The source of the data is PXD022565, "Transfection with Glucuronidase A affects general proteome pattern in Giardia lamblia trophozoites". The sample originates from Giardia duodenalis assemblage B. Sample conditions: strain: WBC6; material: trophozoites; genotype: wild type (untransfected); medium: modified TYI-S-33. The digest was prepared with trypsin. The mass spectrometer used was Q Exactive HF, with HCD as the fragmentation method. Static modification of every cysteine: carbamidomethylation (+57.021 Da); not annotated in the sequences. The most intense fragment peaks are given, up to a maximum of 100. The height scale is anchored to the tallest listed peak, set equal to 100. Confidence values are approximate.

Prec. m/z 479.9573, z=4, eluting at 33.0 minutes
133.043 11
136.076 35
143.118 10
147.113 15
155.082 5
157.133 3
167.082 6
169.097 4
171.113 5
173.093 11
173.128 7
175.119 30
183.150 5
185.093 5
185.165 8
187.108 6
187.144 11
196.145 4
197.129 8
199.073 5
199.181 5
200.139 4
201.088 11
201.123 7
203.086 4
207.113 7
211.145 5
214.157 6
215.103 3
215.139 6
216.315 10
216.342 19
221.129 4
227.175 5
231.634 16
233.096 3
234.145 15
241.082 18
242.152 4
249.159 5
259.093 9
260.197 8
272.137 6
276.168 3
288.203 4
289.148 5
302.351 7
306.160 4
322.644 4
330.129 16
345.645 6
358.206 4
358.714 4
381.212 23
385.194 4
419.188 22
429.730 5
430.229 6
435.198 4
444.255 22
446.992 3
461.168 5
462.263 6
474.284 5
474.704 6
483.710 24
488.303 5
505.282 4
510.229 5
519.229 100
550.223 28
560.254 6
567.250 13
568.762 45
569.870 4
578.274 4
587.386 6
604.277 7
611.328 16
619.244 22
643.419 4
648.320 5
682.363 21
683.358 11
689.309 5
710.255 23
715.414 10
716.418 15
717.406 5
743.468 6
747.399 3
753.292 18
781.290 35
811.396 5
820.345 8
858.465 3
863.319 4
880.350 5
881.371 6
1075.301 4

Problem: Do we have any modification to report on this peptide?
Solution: No, nothing to report.

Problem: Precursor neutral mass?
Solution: 1915.800 Da. Working: subtract the proton mass 1.00728 from the m/z, then multiply by 4.

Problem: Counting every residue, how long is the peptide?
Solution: Residue count: 15.

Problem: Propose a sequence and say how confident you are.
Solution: DRYDCAVAEMEDMRR (0.99)

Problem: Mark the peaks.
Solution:
| m/z | ion |
|---|---|
| 133.043 | Imm-C(cam) |
| 136.076 | Imm-Y |
| 143.118 | int AV-CO |
| 171.113 | int AV |
| 173.093 | int AE-CO |
| 175.119 | y1 |
| 201.088 | int AE |
| 231.634 | y3++ |
| 242.152 | int AVA |
| 272.137 | b2 |
| 289.148 | y4++ |
| 419.188 | y6++ |
| 435.198 | b3 |
| 461.168 | int AEME |
| 462.263 | y3 |
| 474.704 | y7-H2O++ |
| 483.710 | y7++ |
| 510.229 | y8-H2O++ |
| 519.229 | y8++ |
| 550.223 | b4 |
| 560.254 | y4-NH3 |
| 568.762 | y9++ |
| 604.277 | y10++ |
| 689.309 | y5-NH3 |
| 710.255 | b5 |
| 753.292 | a6 |
| 781.290 | b6 |
| 820.345 | y6-NH3 |
| 880.350 | b7 |

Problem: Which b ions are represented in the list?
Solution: b2, b3, b4, b5, b6 and b7.

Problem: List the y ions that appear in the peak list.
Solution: y1, y3, y4, y6, y7, y8, y9 and y10.